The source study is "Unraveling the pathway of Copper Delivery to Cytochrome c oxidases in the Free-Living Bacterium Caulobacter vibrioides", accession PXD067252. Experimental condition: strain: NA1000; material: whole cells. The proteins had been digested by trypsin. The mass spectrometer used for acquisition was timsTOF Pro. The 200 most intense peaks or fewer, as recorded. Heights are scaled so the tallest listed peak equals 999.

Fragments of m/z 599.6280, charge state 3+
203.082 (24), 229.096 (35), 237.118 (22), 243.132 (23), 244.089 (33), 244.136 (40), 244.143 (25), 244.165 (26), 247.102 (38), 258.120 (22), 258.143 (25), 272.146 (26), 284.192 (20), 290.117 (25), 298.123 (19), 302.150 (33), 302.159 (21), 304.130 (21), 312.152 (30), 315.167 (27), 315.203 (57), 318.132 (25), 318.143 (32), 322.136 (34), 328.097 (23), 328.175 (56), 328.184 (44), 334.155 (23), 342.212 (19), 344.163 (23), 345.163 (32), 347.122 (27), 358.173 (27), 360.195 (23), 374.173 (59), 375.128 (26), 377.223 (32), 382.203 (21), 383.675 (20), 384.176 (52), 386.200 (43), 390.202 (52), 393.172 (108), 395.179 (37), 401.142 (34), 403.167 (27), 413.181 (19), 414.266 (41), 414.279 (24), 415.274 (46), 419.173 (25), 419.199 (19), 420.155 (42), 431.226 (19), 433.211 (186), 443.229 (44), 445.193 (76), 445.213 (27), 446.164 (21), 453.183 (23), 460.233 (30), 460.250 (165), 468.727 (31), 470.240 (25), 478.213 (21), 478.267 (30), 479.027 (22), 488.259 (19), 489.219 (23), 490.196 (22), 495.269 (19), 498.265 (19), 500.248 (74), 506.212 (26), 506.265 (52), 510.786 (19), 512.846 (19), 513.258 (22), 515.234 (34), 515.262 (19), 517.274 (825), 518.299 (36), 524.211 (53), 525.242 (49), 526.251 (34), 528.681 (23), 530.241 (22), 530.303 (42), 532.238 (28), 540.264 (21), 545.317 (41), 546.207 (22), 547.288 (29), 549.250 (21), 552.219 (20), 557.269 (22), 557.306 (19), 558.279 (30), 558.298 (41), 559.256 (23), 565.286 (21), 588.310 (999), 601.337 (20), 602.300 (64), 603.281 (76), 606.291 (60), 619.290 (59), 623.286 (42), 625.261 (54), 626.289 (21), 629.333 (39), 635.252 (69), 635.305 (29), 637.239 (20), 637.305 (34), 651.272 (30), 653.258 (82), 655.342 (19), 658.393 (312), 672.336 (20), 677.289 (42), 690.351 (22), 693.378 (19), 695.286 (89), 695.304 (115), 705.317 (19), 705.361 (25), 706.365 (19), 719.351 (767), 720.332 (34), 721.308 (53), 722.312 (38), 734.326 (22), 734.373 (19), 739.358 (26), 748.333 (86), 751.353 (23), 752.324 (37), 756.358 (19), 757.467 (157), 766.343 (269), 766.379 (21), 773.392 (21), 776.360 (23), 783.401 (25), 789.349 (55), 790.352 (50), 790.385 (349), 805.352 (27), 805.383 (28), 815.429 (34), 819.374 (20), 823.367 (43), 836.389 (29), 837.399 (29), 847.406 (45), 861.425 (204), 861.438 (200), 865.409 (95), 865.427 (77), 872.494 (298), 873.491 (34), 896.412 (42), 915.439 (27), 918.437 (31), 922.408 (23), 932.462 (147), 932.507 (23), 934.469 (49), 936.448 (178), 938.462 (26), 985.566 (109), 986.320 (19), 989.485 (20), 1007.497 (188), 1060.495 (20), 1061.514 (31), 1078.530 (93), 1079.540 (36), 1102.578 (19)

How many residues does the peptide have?
It has 18 residues.

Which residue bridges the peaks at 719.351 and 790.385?
Gap 71.034: alanine (A), residue mass 71.037.

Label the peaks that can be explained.
460.250  y4
517.274  y5 +G
588.310  y6 +A
719.351  y7 +M
790.385  y8 +A
861.425  y9 +A
932.462  y10 +A
1102.578  y12 +AV
243.132  b2 +IE
374.173  b3 +M
532.238  b5 +GT
695.304  b6 +Y
766.343  b7 +A
865.409  b8 +V
936.448  b9 +A
1007.497  b10 +A
1078.530  b11 +A
386.200  y3-NH3
443.229  y4-NH3
500.248  y5-NH3
915.439  y10-NH3
413.181  b4-H2O
677.289  b6-H2O
748.333  b7-H2O
847.406  b8-H2O
918.437  b9-H2O
989.485  b10-H2O
290.117  MGT internal
453.183  MGTY internal
1079.540  b11 iso1

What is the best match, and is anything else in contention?
IEMGTYAVAAAMAGGEVR
Confidence in the match: near certain

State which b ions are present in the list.
b2, b3, b5, b6, b7, b8, b9, b10 and b11.

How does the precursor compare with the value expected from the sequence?
Compared with the calculated m/z (599.6272), the error amounts to +1.4 ppm.

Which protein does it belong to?
UDP-N-acetylglucosamine 1-carboxyvinyltransferase (murA, B8GZB1), residues 238 to 255.

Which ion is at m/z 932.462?
mz=932.462; ion=y10; description=the last 10 residues (AAAMAGGEVR), charge 1+